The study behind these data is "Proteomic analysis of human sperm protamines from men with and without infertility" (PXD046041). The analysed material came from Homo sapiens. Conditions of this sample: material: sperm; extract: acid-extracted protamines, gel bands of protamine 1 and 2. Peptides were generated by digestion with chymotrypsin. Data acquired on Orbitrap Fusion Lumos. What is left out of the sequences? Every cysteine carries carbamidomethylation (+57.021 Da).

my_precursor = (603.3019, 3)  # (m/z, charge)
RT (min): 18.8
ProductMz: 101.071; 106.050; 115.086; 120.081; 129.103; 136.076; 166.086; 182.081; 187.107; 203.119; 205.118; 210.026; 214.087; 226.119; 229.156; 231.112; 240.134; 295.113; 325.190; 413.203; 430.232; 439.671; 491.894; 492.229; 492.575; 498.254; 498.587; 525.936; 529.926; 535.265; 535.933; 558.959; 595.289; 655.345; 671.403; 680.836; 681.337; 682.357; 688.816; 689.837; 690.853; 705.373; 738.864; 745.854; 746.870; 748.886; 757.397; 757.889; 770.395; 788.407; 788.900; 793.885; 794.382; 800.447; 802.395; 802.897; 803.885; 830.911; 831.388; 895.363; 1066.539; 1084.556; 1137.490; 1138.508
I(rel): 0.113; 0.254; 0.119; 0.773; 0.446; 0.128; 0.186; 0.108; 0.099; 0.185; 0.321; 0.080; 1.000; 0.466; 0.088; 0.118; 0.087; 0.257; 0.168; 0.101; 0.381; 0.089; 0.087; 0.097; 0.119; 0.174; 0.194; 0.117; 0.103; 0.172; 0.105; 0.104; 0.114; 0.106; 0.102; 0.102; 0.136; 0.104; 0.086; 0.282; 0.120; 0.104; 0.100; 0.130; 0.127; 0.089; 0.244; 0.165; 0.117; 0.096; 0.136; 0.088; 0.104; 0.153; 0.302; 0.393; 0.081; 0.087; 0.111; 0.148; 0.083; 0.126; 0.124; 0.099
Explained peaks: y_1 +S at 106.050 | y_2 +V at 205.118 | y_4 +PQ at 430.232 | y_6 +KL at 671.403 | y_7 +E at 800.447 | y_14^2 at 757.397 | y_15^2 +M[+15.9949] at 830.911 | b_2 +FM[+15.9949] at 295.113 | b_8 at 895.363 | b_10 +LE at 1137.490 | b_12^2 +KL at 689.837 | b_14^2 +PQ at 802.395 | y_2-18 at 187.107 | y_4-17 at 413.203 | y_14-17^2 at 748.886 | b_2-64 at 231.112 | b_8-17^2 at 439.671 | b_12-18^2 at 680.836 | b_14-17^2 at 793.885 | int(PQV) at 325.190 | Imm-Q at 101.071 | Imm-F at 120.081 | b_12-18^2 isotope at 681.337 | b_14-17^2 isotope at 794.382 | b_14^2 isotope at 802.897
Ranked matches:
1. FM[+15.9949]GDKDGQLEKLPQVS [0.99]
Bond coverage: 8 of 15
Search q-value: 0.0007
From protein: A-kinase anchor protein 4 (AKAP4, Q5JQC9)
Protein's organism: Homo sapiens
Measured neutral mass: 1806.884 Da
Stretches of unproven order: G3-Q8, K11-L12, P13-Q14